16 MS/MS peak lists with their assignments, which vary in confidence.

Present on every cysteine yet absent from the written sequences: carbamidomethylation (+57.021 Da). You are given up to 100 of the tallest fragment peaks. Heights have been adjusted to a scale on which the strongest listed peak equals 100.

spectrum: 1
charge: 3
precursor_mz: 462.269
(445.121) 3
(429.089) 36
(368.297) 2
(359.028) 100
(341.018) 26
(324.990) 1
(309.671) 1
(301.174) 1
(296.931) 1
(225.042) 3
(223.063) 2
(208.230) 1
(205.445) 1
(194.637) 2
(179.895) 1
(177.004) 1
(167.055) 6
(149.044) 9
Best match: not identified
Precursor neutral mass: 1383.785 Da

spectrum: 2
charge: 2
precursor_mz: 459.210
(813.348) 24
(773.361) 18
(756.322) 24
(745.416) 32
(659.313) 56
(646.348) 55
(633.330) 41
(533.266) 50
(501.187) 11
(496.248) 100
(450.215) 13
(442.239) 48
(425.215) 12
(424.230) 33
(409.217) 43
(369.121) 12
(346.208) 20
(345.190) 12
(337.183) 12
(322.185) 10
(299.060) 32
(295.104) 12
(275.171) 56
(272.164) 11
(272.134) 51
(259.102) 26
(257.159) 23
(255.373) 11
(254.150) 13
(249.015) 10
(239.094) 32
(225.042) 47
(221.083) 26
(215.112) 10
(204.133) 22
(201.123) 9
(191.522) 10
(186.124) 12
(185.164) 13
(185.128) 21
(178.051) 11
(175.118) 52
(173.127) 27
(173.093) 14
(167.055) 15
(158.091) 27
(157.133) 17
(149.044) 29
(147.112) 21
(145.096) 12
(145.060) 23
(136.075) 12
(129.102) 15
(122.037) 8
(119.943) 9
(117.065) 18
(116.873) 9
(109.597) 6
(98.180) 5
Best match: SGNYSSFR
Estimated probability: 0.95
Calculated mass: 916.4039 Da
Protein match: YTH domain-containing family protein (Ythdf, Q9VBZ5)
Precursor neutral mass: 916.405 Da
Marked peaks: 175.118 = y1, 322.185 = y2, 409.217 = y3, 496.248 = y4, 659.313 = y5, 145.060 = b2, 259.102 = b3, 158.091 = y1-17, 756.322 = y6-17, 813.348 = y7-17, 117.065 = a2, 136.075 = imm. Y

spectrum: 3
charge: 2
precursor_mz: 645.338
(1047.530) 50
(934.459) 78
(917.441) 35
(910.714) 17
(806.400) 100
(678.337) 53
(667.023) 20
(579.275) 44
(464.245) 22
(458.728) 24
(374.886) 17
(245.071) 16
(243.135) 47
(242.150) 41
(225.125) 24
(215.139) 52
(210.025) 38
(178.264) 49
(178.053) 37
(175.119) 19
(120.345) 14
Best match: not identified
Precursor neutral mass: 1288.661 Da

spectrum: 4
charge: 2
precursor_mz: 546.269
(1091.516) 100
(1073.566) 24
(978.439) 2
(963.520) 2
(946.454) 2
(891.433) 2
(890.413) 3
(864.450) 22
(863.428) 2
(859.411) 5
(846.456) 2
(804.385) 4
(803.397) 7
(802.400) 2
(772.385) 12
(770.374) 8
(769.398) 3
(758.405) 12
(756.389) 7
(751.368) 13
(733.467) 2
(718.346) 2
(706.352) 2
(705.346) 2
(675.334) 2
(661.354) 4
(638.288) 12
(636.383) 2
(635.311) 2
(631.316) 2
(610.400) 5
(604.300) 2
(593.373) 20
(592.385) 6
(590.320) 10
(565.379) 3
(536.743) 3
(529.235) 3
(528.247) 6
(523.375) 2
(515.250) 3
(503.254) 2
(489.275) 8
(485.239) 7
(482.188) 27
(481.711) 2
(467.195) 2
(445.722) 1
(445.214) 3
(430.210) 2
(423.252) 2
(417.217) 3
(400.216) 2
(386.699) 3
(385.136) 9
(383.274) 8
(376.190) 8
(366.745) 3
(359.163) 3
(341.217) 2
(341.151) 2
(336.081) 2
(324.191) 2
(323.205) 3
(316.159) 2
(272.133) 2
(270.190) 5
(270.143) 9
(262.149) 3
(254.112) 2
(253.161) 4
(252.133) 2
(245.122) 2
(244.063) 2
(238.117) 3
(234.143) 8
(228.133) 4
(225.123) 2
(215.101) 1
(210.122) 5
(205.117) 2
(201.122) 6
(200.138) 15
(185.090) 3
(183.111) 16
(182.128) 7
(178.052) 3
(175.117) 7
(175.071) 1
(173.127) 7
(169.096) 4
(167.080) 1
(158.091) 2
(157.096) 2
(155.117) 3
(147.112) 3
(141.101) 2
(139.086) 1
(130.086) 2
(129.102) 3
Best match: no confident match
Precursor neutral mass: 1090.523 Da

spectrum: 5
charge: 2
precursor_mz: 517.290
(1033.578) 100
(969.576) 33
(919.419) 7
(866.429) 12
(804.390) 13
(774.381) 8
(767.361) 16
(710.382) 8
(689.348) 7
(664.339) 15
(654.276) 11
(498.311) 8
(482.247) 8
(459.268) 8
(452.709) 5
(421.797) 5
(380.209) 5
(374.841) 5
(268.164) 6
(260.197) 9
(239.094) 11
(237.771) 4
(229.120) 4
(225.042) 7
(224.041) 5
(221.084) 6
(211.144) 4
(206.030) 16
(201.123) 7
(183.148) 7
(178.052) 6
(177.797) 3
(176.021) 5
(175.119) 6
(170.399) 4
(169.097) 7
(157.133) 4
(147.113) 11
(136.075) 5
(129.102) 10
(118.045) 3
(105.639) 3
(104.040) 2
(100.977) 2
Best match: no confident match
Precursor neutral mass: 1032.565 Da

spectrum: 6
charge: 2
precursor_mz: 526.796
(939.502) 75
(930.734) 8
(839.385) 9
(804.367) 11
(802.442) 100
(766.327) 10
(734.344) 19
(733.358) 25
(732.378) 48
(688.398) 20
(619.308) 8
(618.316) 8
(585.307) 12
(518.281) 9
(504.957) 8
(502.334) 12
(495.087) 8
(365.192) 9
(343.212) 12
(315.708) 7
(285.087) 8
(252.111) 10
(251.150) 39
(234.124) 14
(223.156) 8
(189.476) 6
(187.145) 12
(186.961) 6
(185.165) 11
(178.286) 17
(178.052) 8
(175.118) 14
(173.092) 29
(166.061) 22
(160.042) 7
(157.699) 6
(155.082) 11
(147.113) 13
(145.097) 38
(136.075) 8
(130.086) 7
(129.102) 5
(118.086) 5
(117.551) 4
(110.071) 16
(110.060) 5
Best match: IHNADITLR
Estimated probability: 0.85
Calculated mass: 1051.5774 Da
Protein match: Guanylate binding protein 128up (128up, P32234)
Precursor neutral mass: 1051.577 Da
Marked peaks: 175.118 = y1, 502.334 = y4, 688.398 = y6, 802.442 = y7, 939.502 = y8, 251.150 = b2, 365.192 = b3, 223.156 = a2, 518.281 = parent-17^2, 252.111 = internal HN, 110.071 = imm. H

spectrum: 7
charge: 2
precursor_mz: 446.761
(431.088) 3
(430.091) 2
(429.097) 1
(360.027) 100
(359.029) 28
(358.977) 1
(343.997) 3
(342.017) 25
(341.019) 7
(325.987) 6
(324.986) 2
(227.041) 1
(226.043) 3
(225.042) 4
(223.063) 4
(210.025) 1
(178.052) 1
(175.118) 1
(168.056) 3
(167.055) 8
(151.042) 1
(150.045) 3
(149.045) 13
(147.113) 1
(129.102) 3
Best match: unknown
Precursor neutral mass: 891.507 Da

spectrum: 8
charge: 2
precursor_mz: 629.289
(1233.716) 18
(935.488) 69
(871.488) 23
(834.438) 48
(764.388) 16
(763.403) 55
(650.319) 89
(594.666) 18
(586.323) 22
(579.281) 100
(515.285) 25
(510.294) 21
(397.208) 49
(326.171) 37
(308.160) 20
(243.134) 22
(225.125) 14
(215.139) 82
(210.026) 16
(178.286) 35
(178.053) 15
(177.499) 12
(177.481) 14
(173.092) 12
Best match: no reliable match
Precursor neutral mass: 1256.563 Da

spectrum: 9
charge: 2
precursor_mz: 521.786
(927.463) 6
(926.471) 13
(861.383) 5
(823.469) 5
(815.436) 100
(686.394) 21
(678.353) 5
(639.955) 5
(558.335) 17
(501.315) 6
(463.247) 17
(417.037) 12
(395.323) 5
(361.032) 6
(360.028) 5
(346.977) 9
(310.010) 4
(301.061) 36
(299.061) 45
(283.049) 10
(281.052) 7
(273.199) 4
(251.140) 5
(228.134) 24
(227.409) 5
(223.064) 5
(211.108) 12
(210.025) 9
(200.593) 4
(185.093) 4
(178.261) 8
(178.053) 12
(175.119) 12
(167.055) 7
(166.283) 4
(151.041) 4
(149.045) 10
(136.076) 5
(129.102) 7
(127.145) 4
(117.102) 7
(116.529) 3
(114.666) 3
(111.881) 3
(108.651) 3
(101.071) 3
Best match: VQEQGNLVR
Estimated probability: 0.90
Calculated mass: 1041.5567 Da
Protein match: Glycine--tRNA ligase (GlyRS, Q9VUK8)
Precursor neutral mass: 1041.557 Da
Marked peaks: 175.119 = y1, 501.315 = y4, 558.335 = y5, 686.394 = y6, 815.436 = y7, 228.134 = b2, 926.471 = y8-17, 463.247 = y8-18^2, 211.108 = b2-17, 101.071 = imm. Q

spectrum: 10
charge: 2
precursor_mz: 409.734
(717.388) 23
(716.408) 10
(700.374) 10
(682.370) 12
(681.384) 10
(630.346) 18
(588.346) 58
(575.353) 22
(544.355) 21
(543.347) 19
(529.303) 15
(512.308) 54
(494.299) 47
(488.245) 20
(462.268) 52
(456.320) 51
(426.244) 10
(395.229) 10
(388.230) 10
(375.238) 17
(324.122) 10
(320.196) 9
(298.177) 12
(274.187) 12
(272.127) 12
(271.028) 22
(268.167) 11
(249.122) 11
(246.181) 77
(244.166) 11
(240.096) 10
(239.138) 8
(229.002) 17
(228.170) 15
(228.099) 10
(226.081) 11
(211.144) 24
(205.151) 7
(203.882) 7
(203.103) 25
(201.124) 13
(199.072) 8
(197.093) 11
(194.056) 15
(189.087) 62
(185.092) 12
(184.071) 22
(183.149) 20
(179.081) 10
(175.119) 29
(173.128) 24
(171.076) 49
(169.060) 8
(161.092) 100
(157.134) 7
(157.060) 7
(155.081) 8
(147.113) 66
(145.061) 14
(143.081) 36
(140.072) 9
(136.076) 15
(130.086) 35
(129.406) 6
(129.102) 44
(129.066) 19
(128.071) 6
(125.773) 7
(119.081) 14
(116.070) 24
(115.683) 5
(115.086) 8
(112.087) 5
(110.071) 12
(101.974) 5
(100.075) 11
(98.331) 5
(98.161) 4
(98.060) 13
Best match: unassigned
Precursor neutral mass: 817.453 Da

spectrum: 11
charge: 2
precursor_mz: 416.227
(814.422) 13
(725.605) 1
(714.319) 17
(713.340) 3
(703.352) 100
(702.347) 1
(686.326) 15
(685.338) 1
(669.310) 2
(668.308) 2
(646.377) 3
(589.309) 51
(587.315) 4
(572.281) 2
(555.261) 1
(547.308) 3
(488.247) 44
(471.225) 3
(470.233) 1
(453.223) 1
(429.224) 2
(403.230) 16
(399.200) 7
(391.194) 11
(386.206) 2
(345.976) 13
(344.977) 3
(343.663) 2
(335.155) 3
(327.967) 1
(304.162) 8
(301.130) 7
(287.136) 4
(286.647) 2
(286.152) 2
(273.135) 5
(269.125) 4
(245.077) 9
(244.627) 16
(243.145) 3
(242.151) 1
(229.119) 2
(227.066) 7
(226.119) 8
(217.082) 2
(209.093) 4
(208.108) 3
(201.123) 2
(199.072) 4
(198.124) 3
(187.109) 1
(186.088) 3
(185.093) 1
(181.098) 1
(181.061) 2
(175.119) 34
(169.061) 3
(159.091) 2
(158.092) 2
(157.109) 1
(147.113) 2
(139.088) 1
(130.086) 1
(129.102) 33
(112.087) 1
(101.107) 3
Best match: not identified
Precursor neutral mass: 830.439 Da

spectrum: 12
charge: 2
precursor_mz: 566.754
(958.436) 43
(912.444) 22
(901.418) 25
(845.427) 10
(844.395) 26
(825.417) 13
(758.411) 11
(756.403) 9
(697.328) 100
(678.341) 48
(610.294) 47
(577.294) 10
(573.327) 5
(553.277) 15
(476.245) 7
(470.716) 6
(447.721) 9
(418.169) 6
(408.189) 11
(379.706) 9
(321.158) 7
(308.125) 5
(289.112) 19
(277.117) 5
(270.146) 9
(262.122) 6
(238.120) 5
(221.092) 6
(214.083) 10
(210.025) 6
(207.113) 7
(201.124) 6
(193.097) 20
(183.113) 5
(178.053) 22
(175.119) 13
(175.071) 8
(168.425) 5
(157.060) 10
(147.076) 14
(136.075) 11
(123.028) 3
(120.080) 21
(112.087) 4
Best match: none found
Precursor neutral mass: 1131.493 Da

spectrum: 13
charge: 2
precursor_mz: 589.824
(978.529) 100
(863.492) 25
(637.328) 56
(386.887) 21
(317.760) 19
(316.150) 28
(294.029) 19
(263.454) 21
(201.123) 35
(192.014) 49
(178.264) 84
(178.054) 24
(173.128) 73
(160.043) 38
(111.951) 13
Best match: TVDLLFDSIR
Estimated probability: 0.75
Precursor neutral mass: 1177.633 Da
Marked peaks: 637.328 = y5, 863.492 = y7, 978.529 = y8, 201.123 = b2, 316.150 = b3, 173.128 = a2

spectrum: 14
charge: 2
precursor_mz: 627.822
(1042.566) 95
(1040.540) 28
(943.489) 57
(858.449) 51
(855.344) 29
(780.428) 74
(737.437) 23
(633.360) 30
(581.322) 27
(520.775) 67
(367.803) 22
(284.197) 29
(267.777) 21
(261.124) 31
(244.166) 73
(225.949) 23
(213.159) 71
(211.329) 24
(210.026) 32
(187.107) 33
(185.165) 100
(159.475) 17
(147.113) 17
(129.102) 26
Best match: DVPYFSGQLTK
Estimated probability: 0.95
Calculated mass: 1253.6292 Da
Protein match: rRNA biogenesis protein RRP5 (Rrp5, Q9VC94)
Precursor neutral mass: 1253.629 Da
Marked peaks: 147.113 = y1, 633.360 = y6, 780.428 = y7, 943.489 = y8, 1040.540 = y9, 520.775 = y9^2, 129.102 = y1-18, 187.107 = a2

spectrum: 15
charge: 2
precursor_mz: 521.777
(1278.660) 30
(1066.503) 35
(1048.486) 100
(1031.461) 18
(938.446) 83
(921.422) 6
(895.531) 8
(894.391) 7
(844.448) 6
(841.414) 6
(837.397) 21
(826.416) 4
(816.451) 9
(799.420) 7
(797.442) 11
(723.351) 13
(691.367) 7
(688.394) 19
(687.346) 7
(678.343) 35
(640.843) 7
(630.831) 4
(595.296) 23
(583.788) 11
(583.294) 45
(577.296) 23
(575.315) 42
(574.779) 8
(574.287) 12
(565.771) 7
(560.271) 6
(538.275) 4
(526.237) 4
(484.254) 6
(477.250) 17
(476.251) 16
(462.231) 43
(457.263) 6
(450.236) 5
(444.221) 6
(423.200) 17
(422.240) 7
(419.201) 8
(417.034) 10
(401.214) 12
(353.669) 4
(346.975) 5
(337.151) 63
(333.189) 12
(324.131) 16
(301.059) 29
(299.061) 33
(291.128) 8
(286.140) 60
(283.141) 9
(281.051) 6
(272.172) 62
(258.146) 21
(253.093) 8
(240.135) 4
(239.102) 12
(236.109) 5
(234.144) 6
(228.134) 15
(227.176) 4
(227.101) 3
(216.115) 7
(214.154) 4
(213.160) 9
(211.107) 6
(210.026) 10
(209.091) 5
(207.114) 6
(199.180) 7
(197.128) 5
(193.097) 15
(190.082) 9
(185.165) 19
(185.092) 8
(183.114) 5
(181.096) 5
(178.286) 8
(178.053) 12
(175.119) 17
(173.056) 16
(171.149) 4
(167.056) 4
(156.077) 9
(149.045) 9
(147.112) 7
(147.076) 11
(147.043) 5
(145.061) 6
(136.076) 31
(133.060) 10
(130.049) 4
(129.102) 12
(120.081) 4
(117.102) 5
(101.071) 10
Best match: EPQLIESAR
Estimated probability: 0.90
Calculated mass: 1041.5455 Da
Precursor neutral mass: 1041.539 Da
Marked peaks: 175.119 = y1, 333.189 = y3, 462.231 = y4, 575.315 = y5, 688.394 = y6, 816.451 = y7, 457.263 = y8^2, 227.101 = b2, 444.221 = y4-18, 799.420 = y7-17, 209.091 = b2-18, 337.151 = b3-18, 450.236 = b4-18, 101.071 = imm. Q

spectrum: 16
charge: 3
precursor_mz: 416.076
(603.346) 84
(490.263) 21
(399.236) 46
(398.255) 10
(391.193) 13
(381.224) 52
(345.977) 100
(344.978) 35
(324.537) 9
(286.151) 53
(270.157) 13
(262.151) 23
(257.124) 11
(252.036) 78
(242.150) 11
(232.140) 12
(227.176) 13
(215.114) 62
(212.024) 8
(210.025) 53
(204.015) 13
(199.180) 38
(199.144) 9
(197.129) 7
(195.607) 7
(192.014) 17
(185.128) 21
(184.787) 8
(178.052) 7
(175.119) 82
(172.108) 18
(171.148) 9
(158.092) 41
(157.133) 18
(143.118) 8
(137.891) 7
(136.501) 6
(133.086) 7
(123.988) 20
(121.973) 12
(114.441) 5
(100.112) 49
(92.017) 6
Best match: no peptide assigned
Precursor neutral mass: 1245.206 Da

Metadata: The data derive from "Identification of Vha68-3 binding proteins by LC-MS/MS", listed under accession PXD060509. Species sampled: Drosophila melanogaster. The study identifies proteins that bind Vha68-3 in Drosophila S2 cells. HA-tagged Vha68-3 was expressed and immunoprecipitated with anti-HA beads, and bound proteins were identified by label-free LC-MS/MS and compared with a control immunoprecipitation. HA-tag immunoprecipitation from transfected S2 cells; SDS-PAGE, in-gel trypsin digestion, StageTip desalting; Easy-nLC 1200 C18 nanoLC, Orbitrap Fusion Lumos DDA with HCD; label-free quantification. Proteolysis: trypsin. Source instrument: Orbitrap Fusion Lumos. Fragment m/z values are singly charged equivalents where a charge could be assigned, and as recorded otherwise.